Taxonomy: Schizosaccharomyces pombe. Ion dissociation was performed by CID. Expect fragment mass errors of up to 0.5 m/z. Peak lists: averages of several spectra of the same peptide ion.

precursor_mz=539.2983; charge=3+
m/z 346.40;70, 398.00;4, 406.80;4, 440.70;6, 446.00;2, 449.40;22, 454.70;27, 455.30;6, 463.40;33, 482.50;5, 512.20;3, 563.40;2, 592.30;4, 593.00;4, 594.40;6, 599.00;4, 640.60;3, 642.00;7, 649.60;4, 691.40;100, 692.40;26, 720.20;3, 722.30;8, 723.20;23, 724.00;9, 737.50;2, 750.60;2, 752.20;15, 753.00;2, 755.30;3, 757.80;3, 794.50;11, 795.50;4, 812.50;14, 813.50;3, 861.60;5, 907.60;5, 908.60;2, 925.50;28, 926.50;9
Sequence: ELRENIGIPAAASFK [90%]
Molecular formula: C72H118N20O22
Backbone bonds with an ion: 4 of 14
Protein: Bifunctional purine biosynthesis protein ade10 (ade10, O74928)
Species: Schizosaccharomyces pombe
Order not shown by the fragments: E1-I6, A10-K15
Peaks accounted for:
m/z 346.40;70 y(7)++, 398.00;4 ?, 406.80;4 b(7)++, 440.70;6 ?, 446.00;2 ?, 449.40;22 ?, 454.70;27 b(8)-H2O++ or b(8)-NH3++, 455.30;6 ?, 463.40;33 b(8)++, 482.50;5 ?, 512.20;3 ?, 563.40;2 ?, 592.30;4 ?, 593.00;4 ?, 594.40;6 y(6), 599.00;4 ?, 640.60;3 ?, 642.00;7 ?, 649.60;4 ?, 691.40;100 y(7), 692.40;26 y(7) isotope, 720.20;3 ?, 722.30;8 ?, 723.20;23 ?, 724.00;9 ?, 737.50;2 b(6)-H2O, 750.60;2 ?, 752.20;15 ?, 753.00;2 ?, 755.30;3 ?, 757.80;3 ?, 794.50;11 b(7)-H2O, 795.50;4 b(7)-H2O isotope, 812.50;14 b(7), 813.50;3 b(7) isotope, 861.60;5 y(9), 907.60;5 ?, 908.60;2 ?, 925.50;28 b(8), 926.50;9 b(8) isotope